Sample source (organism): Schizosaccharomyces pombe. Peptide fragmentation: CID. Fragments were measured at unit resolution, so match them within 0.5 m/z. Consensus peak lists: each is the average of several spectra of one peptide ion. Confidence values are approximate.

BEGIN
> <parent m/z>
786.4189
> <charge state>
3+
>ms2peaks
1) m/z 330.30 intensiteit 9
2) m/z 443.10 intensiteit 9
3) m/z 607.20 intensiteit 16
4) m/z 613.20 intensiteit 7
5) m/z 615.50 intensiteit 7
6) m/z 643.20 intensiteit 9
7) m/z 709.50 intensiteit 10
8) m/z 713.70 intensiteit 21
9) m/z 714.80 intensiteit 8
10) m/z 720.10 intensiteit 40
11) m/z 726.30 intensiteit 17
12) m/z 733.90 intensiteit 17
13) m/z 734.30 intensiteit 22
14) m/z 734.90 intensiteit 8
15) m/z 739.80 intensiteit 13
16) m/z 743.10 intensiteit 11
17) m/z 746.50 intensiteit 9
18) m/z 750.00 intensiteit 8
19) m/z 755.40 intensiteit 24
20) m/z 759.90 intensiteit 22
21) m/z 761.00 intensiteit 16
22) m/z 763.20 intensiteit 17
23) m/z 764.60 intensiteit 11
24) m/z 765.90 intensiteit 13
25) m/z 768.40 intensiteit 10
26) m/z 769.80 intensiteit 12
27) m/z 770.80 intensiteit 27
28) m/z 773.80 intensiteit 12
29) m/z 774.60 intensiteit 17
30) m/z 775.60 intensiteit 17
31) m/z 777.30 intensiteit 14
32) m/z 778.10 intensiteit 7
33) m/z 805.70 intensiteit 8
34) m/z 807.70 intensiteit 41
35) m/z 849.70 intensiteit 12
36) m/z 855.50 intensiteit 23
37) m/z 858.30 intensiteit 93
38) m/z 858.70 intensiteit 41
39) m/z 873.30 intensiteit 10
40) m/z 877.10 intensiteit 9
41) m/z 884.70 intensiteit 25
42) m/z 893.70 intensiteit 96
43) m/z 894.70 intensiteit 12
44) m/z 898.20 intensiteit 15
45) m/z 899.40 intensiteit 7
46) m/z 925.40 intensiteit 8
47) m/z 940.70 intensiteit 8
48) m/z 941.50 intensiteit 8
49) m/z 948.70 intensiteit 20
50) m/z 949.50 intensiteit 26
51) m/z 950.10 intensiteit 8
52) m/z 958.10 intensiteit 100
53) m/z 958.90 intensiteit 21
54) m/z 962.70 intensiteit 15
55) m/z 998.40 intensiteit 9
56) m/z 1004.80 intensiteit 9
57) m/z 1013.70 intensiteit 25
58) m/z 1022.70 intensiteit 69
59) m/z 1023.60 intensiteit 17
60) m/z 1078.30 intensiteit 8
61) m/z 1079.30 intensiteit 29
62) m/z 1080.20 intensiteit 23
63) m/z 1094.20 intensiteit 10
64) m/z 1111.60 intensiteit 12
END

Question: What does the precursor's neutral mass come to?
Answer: The m/z less the proton mass (1.00728), all multiplied by 3, is 2356.235 Da.

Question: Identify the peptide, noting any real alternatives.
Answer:
  LSLEEATFNQIIMELDILHK, probability 0.99

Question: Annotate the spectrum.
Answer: 998.40 y8+ | 1111.60 y9+ | 613.20 y10++ | 734.30 y12++ | 807.70 y13++ | 858.30 y14++ | 893.70 y15++ | 958.10 y16++ | 1022.70 y17++ | 1079.30 y18++ | 720.10 y18+++ | 443.10 b4+ | 643.20 b6+ | 726.30 b7-H2O+

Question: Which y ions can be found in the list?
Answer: y8, y9, y10, y12, y13, y14, y15, y16, y17 and y18.

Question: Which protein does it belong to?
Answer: Protein kinase wis1 (wis1, P33886), residues 353 to 372.

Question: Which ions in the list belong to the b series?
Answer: b4 and b6.